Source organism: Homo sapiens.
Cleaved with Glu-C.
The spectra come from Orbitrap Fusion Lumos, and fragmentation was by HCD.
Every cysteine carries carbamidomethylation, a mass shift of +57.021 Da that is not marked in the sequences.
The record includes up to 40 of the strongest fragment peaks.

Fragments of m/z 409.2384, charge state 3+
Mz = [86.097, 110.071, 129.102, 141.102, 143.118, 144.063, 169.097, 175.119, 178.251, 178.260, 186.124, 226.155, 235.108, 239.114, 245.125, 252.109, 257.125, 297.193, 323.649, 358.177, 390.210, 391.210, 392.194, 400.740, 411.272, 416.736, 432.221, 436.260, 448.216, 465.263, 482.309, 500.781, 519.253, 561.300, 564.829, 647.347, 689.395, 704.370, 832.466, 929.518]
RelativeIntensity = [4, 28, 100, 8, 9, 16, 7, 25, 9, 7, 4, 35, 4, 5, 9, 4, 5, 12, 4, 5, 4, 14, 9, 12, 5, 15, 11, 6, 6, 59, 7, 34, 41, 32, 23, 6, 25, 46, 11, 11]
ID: PKAPKGKSAGRE
Confidence in the match: 0.99
Competing matches: n/a
Modified residues: none; Elemental formula: C52H92N18O16; Theoretical neutral mass: 1224.6939 Da; Bonds covered: 8 of 11; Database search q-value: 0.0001; From protein: Translation machinery-associated protein 16 (TMA16, Q96EY4); Location: 2-13
What each peak is: y9²⁺ = 465.263; y7 = 704.370; y5 = 519.253; b2 = 226.155; y10²⁺ = 500.781; y11²⁺ = 564.829; y8²⁺ = 416.736; b3 = 297.193; y9 = 929.518; y8 = 832.466; y4 = 432.221; int AP-CO = 141.102; int AP = 169.097; y6 = 647.347; int PKGK = 411.272; int KG = 186.124